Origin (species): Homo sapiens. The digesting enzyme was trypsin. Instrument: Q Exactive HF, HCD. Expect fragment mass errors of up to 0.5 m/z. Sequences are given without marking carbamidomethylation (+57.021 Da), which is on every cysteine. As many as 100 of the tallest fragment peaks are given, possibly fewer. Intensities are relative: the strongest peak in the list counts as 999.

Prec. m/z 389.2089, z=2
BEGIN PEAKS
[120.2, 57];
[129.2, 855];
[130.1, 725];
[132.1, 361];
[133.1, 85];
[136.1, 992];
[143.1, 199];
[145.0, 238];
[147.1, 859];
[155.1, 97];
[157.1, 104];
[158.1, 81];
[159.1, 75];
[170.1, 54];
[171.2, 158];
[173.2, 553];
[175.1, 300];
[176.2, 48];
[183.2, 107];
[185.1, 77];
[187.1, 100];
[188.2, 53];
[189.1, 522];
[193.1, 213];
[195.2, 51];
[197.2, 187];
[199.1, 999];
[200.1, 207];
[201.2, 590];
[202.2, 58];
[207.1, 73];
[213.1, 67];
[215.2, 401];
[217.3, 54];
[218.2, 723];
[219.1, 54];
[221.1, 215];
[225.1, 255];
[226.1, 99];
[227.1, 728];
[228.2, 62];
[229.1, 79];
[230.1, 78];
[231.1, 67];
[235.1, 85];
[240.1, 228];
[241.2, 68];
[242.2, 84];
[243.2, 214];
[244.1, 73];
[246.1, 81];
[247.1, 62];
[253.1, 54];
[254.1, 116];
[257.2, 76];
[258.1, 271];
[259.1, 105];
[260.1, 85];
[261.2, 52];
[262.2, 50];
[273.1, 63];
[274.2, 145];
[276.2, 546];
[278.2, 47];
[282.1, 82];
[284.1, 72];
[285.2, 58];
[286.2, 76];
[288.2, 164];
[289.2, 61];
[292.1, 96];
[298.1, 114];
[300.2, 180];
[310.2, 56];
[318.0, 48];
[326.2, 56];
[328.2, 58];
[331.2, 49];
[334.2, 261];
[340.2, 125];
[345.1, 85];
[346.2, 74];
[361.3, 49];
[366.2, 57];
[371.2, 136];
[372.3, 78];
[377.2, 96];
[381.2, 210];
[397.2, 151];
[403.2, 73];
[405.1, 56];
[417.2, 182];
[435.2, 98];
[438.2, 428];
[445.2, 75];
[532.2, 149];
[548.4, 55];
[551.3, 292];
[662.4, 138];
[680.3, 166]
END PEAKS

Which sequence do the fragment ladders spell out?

The 2+ precursor ion, m/z 389.2089, has neutral mass 776.403 Da.

y ions: C-terminus first, starting mass water plus a proton (19.018):
y1 147.1: +128.1 = K/Q
y2 218.2: +71.1 = A
y3 381.2: +163.0 = Y
y4 438.2: +57.0 = G
y5 551.3: +113.1 = L/I
y6 680.3: +129.0 = E
Subtract the last y ion from the whole peptide (MH+): 97.1 = P

b-ion series, N-terminus onward, starting at 1.007 (a proton):
b2 227.1: +226.1 = a gap (could be E + P, or L/I + L/I, in either order)
b3 340.2: +113.1 = L/I
b4 397.2: +57.0 = G
From the final b ion to the whole peptide (MH+ minus water): 362.2 = an open gap

The matching sequence is PELGYAK, which has a calculated mass of 776.407 Da. The ladders do not distinguish L from I or K from Q.

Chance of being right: 99%
Identified fragments:
* 129.2 = y1-H2O
* 136.1 = immonium Y
* 147.1 = y1
* 199.1 = a2
* 218.2 = y2
* 227.1 = b2
* 276.2 = y5^2
* 340.2 = b3
* 381.2 = y3
* 397.2 = b4
* 438.2 = y4
* 551.3 = y5
* 680.3 = y6